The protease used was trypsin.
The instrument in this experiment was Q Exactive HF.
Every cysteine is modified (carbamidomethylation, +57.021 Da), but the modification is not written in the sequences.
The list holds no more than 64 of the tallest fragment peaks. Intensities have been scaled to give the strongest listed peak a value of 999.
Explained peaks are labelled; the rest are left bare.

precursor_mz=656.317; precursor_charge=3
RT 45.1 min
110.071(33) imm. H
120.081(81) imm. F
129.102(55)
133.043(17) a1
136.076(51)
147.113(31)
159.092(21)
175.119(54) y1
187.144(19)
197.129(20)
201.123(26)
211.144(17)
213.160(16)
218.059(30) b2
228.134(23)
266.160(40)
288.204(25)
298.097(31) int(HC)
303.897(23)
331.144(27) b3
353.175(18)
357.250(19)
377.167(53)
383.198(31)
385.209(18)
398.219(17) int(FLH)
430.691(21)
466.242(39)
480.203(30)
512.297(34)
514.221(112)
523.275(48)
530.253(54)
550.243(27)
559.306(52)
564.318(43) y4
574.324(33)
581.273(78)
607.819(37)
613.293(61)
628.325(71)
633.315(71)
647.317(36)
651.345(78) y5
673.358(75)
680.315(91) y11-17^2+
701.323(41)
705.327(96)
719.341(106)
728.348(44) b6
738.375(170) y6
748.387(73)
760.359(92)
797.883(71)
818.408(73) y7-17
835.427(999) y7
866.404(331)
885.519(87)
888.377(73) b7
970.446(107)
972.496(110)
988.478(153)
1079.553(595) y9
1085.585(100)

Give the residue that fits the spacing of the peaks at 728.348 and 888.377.
Taking the difference yields 160.029, in agreement with cysteine (C) with carbamidomethylation, residue mass 160.031.

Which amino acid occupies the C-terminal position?
The residue is arginine (R).

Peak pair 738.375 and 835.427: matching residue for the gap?
Subtraction gives 97.052, which matches the residue mass of proline (P) (97.053).

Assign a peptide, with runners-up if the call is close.
CGIFLHCPFPSSEIFR
Conf.: confident, 99%

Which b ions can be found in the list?
b2, b3, b6 and b7.